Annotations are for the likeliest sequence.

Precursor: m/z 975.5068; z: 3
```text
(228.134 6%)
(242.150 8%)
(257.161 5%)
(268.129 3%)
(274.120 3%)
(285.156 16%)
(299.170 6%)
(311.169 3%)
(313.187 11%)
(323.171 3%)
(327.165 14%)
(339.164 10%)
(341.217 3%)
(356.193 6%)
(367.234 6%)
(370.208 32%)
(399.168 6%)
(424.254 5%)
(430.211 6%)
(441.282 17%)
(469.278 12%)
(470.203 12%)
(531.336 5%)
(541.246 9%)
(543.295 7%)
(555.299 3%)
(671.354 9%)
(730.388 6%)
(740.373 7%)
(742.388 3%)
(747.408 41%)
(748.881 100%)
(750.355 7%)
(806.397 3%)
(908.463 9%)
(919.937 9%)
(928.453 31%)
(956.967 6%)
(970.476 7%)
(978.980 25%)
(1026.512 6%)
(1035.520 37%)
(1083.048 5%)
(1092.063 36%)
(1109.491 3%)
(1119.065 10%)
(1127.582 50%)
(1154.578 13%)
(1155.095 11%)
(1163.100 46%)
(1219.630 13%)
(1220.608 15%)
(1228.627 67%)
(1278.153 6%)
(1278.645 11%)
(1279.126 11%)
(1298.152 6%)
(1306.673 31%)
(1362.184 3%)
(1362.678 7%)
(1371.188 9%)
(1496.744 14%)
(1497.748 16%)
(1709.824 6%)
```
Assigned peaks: 242.150 -> int LQ, 274.120 -> int MAA, 285.156 -> int QGV, 299.170 -> int LQG, 313.187 -> b3, 370.208 -> b4, 441.282 -> a5, 469.278 -> b5, 531.336 -> y4, 671.354 -> b7, 730.388 -> y6-17, 740.373 -> y12-17(2+), 742.388 -> b8, 747.408 -> y6, 748.881 -> y12(2+), 806.397 -> y13(2+), 919.937 -> y15-17(2+), 928.453 -> y15(2+), 978.980 -> y16(2+), 1026.512 -> y17-18(2+), 1035.520 -> y17(2+), 1083.048 -> y18-18(2+), 1092.063 -> y18(2+), 1119.065 -> y19-17(2+), 1127.582 -> y19(2+), 1154.578 -> y20-17(2+), 1163.100 -> y20(2+), 1228.627 -> y21(2+), 1278.153 -> y22(2+), 1278.645 -> y22(2+) iso1, 1298.152 -> y23-17(2+), 1306.673 -> y23(2+), 1362.184 -> y24-17(2+), 1362.678 -> y24-17(2+) iso1, 1496.744 -> y12, 1497.748 -> y12 iso1
Possible sequences:
1) ALQGVMAALLTPFDHQQQLDSESLRR - confident, 99%
Mods: none
Formula: C126H206N38O40S
Precursor error: +0.4 ppm
Share of listed intensity explained: 78%
Bond coverage: 13 of 25
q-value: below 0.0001
Measured neutral mass: 2923.499 Da
Residues whose order the peaks leave open: A1-Q3, P12-F13, H15-D20, S21-E22, S23-R26

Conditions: The sample was prepared from Salmonella enterica subsp. enterica serovar Cerro. Streptavidin bead pull-down with biotinylated DNA probes, SDS-PAGE, in-gel trypsin digestion, Strata X desalting, nano-LC C18 (44 min gradient), Q Exactive HCD MS/MS, Mascot search. Sample details: strain: Cerro 87; material: cell lysate pull-down; medium: LB; treatment: PT-modified DNA probe B12 pull-down. Enzyme: trypsin. Mass spectrometer: Q Exactive.